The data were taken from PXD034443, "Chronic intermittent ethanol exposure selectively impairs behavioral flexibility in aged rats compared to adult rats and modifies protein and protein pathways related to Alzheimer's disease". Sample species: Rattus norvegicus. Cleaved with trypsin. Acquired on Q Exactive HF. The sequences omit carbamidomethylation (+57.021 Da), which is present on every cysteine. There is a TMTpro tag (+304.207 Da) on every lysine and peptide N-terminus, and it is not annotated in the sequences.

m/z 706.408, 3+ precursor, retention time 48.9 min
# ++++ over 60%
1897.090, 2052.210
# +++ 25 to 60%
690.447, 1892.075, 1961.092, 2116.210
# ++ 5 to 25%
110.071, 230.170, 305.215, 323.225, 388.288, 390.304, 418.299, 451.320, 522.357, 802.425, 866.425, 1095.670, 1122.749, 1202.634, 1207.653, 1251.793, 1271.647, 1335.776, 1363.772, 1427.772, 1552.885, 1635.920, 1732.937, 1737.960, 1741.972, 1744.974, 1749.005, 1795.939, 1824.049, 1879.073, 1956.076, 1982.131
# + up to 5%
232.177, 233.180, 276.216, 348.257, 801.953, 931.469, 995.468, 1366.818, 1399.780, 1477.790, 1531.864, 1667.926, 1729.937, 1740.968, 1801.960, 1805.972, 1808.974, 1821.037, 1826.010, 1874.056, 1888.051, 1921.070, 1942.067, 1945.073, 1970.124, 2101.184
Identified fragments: 451.32 y1, 522.36 y2, 690.45 y4, 1122.75 y5, 1251.79 y6, 1366.82 y7, 1552.89 y9, 418.30 b1, 866.43 b5, 995.47 b6, 1427.77 b7, 1635.92 y10-CH4SO, 802.43 b5-CH4SO, 931.47 b6-CH4SO, 1363.77 b7-CH4SO, 1531.86 b9-CH4SO, 390.30 a1, 1399.78 a7, 305.22 intact tag
Suggested sequence: LM(+15.99)GEDEKPAAK
Probability: 0.99
Close rivals: nothing close
Formula: C74[13C]21H160N16[15N]6O28S
Matched intensity: 23%
Cleavages seen: 8 of 10
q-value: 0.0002
Source protein: Prefoldin subunit 2 (Pfdn2, B0BN18)
Protein positions: 126-136
Protein's organism: Rattus norvegicus
Observed mass: 2116.202 Da